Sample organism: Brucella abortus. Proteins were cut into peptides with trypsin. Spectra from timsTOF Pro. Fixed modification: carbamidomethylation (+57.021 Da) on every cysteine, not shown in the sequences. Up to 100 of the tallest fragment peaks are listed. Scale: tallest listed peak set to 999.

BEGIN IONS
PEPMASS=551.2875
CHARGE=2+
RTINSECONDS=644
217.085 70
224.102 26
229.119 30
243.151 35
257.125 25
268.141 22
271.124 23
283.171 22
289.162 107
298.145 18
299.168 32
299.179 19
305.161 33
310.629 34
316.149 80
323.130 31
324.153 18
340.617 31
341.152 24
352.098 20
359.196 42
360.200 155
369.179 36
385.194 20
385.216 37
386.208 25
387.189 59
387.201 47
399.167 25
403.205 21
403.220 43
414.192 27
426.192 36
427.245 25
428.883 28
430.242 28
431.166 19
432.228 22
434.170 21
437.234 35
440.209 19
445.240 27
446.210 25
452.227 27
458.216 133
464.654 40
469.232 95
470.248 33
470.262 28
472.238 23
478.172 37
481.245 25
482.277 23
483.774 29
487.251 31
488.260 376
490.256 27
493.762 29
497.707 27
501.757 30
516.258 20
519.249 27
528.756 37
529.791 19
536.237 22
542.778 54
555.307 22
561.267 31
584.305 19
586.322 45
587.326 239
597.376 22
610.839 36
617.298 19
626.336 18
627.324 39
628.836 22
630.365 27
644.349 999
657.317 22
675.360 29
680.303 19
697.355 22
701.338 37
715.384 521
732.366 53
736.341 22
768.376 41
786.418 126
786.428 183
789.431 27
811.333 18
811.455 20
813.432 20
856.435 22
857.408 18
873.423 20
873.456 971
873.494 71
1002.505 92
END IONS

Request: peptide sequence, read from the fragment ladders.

For precursor m/z 551.2875 and charge 2+: neutral mass 1100.560 Da.

y ions in order from the C-terminus, measured from water plus a proton (19.018):
y? 289.162: +270.144 = a gap that fits N + R (order open)
y? 360.200: +71.038 = A
y? 488.260: +128.060 = Q
y? 587.326: +99.066 = V
y? 644.349: +57.023 = G
y? 715.384: +71.035 = A
y? 786.418: +71.034 = A
y? 873.456: +87.038 = S
y? 1002.505: +129.049 = E
Between the last y ion and the whole peptide (MH+): 99.06 = V

From the N-terminus, the b series, with one proton (1.007) as its origin:
b2 229.119: +228.112 = a gap that fits D + L/I, or E + V, or M + P (order open)
b3 316.149: +87.030 = S
b4 387.189: +71.040 = A

From these steps alone: VESAAGVQA<gap 270.144>.

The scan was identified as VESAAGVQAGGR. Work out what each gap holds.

The gap of 270.144 is GGR, calculated 270.144.
Calculated mass 1100.557 Da; observed 1100.560 Da.

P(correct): 99%
Peak labels:
229.119: b2
257.125: internal-QAG
289.162: y3
298.145: b3-18
316.149: b3
359.196: a4
360.200: y4
369.179: b4-18
387.189: b4
437.234: y10^2
440.209: b5-18
488.260: y5
501.757: y11^2
542.778: p-17^2
587.326: y6
627.324: y7-17
644.349: y7
715.384: y8
786.418: y9
856.435: y10-17
873.456: y10
1002.505: y11